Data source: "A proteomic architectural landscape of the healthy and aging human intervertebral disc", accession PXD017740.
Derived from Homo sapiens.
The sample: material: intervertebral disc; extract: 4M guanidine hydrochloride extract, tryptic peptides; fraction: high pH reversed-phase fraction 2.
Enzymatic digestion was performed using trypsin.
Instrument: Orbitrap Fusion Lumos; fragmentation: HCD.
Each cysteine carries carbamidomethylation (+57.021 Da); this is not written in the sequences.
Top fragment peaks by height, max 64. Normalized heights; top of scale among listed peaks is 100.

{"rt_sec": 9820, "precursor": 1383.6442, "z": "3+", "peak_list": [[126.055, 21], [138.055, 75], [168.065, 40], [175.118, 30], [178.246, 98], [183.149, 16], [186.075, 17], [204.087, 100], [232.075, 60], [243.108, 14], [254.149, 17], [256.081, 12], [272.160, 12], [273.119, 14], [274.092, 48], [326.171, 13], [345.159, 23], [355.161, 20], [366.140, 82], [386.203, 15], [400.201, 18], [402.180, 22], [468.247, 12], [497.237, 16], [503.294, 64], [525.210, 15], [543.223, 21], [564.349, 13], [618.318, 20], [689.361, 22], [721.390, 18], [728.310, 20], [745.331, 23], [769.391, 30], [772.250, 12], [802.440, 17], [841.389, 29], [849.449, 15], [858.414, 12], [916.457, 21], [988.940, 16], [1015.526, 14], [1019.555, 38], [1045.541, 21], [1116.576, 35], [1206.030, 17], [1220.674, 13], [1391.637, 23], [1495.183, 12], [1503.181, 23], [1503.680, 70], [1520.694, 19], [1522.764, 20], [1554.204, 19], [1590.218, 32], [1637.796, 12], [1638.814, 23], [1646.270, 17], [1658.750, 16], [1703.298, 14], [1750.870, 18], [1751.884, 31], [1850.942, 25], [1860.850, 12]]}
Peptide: ACLQNSAIIATPEQLQAAYEDGFHQ(deam)CDAGWLADQTVR
Estimated probability: 80%
Precursor neutral mass: 4147.911 Da
Peaks accounted for: y1+ 175.118 | y4+ 503.294 | y5+ 618.318 | y6+ 689.361 | y7+ 802.440 | y9+ 1045.541 | y10+ 1116.576 | y12+ 1391.637 | y13+ 1520.694 | y17++ 988.940 | y21++ 1206.030 | y26++ 1503.680 | y27++ 1554.204 | y29++ 1646.270 | b2+ 232.075 | b3+ 345.159 | b7+ 745.331 | b8+ 858.414 | y26-NH3++ 1495.183 | b7-NH3+ 728.310 | b8-NH3+ 841.389 | internal-SAI-H2O 254.149 | internal-SAI 272.160 | internal-NSA 273.119 | internal-PEQ 355.161 | internal-NSAI 386.203 | internal-CLQ 402.180 | internal-PEQL 468.247